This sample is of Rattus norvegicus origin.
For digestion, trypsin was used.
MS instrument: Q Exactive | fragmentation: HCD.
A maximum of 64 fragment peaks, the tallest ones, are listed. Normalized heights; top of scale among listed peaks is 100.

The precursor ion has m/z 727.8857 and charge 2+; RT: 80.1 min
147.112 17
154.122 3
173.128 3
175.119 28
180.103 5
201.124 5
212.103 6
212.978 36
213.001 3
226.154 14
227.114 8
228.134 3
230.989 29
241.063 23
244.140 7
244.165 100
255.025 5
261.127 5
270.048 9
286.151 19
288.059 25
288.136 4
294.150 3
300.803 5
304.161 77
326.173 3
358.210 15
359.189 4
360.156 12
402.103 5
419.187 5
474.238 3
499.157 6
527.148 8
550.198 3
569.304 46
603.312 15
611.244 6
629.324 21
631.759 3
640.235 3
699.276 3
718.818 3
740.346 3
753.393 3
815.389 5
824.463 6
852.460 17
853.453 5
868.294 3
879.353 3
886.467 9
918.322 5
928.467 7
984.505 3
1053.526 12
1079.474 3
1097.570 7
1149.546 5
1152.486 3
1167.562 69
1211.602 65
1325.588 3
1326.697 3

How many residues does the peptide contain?
A total of 13 residues.

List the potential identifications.
SRPIDPSVPFDPK (secure, 99%)

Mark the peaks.
147.11 is y1, 244.17 is y2, 359.19 is y3, 603.31 is y5, 886.47 is y8, 244.14 is b2, 569.30 is b5, 753.39 is b7, 852.46 is b8, 1211.60 is b11, 226.15 is y2-H2O, 227.11 is b2-NH3, 824.46 is a8, 326.17 is internal PID, 360.16 is internal PFD

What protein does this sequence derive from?
NADPH:adrenodoxin oxidoreductase, mitochondrial (Fdxr, P56522), residues 367 to 379.